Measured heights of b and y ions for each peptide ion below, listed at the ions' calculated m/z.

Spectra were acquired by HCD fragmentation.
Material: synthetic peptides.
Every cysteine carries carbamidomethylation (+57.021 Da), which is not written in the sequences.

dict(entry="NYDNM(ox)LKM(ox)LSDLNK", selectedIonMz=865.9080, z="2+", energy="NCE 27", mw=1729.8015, mz=[147.113, 261.156, 278.114, 374.240, 393.140, 489.267, 576.299, 654.219, 669.841, 679.292, 727.355, 808.887, 964.513, 1077.597, 1155.517, 1242.549], I=[52.6, 98.6, 52.4, 35.8, 25.9, 37.7, 61.2, 31.3, 82.8, 25.8, 100.0, 40.5, 41.0, 36.3, 45.0, 25.1], label=["y(1)", "y(2)", "b(2)", "y(3)", "b(3)", "y(4)", "y(5)", "b(5)", "y(11)²⁺", "b(11)²⁺", "y(12)²⁺", "y(13)²⁺", "y(8)", "y(9)", "b(9)", "b(10)"])

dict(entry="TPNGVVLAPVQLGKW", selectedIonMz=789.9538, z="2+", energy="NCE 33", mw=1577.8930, mz=[199.108, 205.097, 313.151, 333.192, 370.172, 390.214, 414.242, 469.241, 503.298, 568.309, 605.371, 631.356, 681.393, 730.425, 739.430, 752.430, 827.477, 849.483, 898.515, 948.551, 1011.599, 1076.610, 1110.667, 1189.694, 1209.735, 1246.715, 1266.757, 1380.800], I=[39.0, 8.0, 8.7, 35.3, 74.5, 42.7, 1.5, 80.0, 37.7, 37.6, 3.5, 23.3, 18.3, 5.3, 7.3, 40.1, 100.0, 1.8, 56.2, 7.6, 43.7, 6.7, 61.5, 2.3, 7.1, 1.4, 12.7, 10.5], label=["b(2)", "y(1)", "b(3)", "y(2)", "b(4)", "y(3)", "y(7)²⁺", "b(5)", "y(4)", "b(6)", "y(11)²⁺", "y(5)", "b(7)", "y(6)", "y(14)²⁺", "b(8)", "y(7)", "b(9)", "y(8)", "b(10)", "y(9)", "b(11)", "y(10)", "b(12)", "y(11)", "b(13)", "y(12)", "y(13)"])

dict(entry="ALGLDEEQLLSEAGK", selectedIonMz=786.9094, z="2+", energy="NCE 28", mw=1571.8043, mz=[147.113, 185.128, 204.134, 242.150, 275.171, 355.234, 404.214, 470.261, 491.246, 604.330, 666.338, 694.849, 717.414, 751.391, 845.473, 969.489, 974.515, 1103.558, 1218.585, 1388.690], I=[27.8, 45.3, 34.3, 93.5, 34.6, 18.1, 30.9, 20.2, 70.4, 48.7, 14.3, 22.2, 27.0, 27.3, 45.0, 27.3, 61.6, 50.0, 100.0, 50.3], label=["y(1)", "b(2)", "y(2)", "b(3)", "y(3)", "b(4)", "y(4)", "b(5)", "y(5)", "y(6)", "y(12)²⁺", "y(13)²⁺", "y(7)", "y(14)²⁺", "y(8)", "b(9)", "y(9)", "y(10)", "y(11)", "y(13)"])

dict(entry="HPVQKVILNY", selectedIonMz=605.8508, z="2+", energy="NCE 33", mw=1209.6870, mz=[182.081, 235.119, 296.124, 334.187, 345.208, 401.750, 409.208, 458.292, 462.246, 515.314, 537.321, 590.341, 689.409, 749.456, 802.493, 877.514, 915.577, 976.583, 1073.635], I=[92.6, 100.0, 76.7, 15.6, 14.1, 33.8, 15.9, 11.6, 17.8, 17.3, 21.5, 18.7, 28.1, 8.7, 48.9, 13.1, 35.7, 8.8, 24.7], label=["y(1)", "b(2)", "y(2)", "b(3)", "b(6)²⁺", "b(7)²⁺", "y(3)", "b(8)²⁺", "b(4)", "b(9)²⁺", "y(9)²⁺", "b(5)", "b(6)", "y(6)", "b(7)", "y(7)", "b(8)", "y(8)", "y(9)"])